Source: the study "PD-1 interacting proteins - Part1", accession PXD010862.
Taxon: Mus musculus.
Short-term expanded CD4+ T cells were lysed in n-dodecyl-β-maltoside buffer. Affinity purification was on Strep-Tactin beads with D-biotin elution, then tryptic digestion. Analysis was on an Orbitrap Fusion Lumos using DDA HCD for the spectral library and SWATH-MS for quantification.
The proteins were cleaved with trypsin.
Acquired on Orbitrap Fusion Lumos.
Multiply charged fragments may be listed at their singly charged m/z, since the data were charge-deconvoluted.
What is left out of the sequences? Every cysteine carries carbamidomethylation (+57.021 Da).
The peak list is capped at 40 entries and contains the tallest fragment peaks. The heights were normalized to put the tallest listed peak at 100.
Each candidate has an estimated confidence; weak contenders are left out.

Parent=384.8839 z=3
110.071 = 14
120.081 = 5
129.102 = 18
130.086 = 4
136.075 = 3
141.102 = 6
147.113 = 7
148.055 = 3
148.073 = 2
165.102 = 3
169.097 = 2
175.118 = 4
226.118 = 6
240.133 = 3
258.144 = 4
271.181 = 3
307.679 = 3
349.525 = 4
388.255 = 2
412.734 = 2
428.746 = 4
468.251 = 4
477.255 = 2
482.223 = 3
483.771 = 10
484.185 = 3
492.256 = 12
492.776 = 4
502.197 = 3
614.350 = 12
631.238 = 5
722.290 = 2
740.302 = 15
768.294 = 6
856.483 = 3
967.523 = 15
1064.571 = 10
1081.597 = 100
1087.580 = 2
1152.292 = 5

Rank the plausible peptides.
APQNKPELQK
Confidence: 0.99

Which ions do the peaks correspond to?
147.113 (y1 +K) | 388.255 (y3 +LQ) | 614.350 (y5 +PE) | 307.679 (y5²⁺) | 856.483 (y7 +NK) | 428.746 (y7²⁺) | 492.776 (y8²⁺ +Q) | 1081.597 (y9 +P) | 169.097 (b2 +AP) | 129.102 (y1-H2O) | 130.086 (y1-NH3) | 258.144 (y2-NH3) | 967.523 (y8-NH3) | 483.771 (y8-H2O²⁺) | 1064.571 (y9-NH3) | 141.102 (a2) | 226.118 (internal-PQ)